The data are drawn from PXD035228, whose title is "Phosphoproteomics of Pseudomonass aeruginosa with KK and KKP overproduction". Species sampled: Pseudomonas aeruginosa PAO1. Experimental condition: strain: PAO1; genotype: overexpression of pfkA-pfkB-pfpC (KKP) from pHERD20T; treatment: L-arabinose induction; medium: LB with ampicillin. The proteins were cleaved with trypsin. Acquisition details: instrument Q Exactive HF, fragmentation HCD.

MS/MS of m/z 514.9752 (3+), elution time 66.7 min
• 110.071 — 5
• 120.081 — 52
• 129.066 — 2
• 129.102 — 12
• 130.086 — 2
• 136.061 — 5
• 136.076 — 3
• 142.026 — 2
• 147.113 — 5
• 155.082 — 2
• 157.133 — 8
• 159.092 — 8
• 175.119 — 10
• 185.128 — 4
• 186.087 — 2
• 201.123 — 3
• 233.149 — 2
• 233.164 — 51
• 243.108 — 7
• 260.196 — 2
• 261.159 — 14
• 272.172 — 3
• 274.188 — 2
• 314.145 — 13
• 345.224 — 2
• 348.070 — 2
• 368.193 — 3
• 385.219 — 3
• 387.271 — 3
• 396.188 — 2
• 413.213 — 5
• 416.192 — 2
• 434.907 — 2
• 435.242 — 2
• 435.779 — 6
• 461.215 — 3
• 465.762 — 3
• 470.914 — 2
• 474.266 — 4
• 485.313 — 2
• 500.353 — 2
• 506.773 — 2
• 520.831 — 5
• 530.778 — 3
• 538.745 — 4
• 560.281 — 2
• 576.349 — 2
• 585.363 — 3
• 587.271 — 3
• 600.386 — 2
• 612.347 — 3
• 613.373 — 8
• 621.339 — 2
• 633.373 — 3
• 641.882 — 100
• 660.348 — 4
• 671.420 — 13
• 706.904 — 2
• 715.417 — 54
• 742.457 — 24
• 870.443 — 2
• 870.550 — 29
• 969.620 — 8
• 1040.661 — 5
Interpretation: LFGGQAVKAGNILVR
Reliability: 99%
Mods: none | Molecular formula: C70H119N21O18 | Monoisotopic mass: 1541.9042 Da | Mass error: -0.3 ppm | Source protein: Large ribosomal subunit protein bL27 (rpmA, Q9HVL7) | Protein positions: 25-39 | Protein's organism: Pseudomonas aeruginosa | Observed mass: 1541.904 Da | Order taken from the database: G4-Q5, G10-N11
Peaks accounted for:
175.119 y1
274.188 y2
387.271 y3
500.353 y4
671.420 y6
742.457 y7
870.550 y8
435.779 y8(2+)
969.620 y9
485.313 y9(2+)
1040.661 y10
520.831 y10(2+)
613.373 y12(2+)
641.882 y13(2+)
715.417 y14(2+)
261.159 b2
576.349 y11-NH3(2+)
633.373 y13-NH3(2+)
706.904 y14-NH3(2+)
233.164 a2
129.066 int. AG
186.087 int. GQ
243.108 int. GGQ
314.145 int. GGQA
120.081 imm F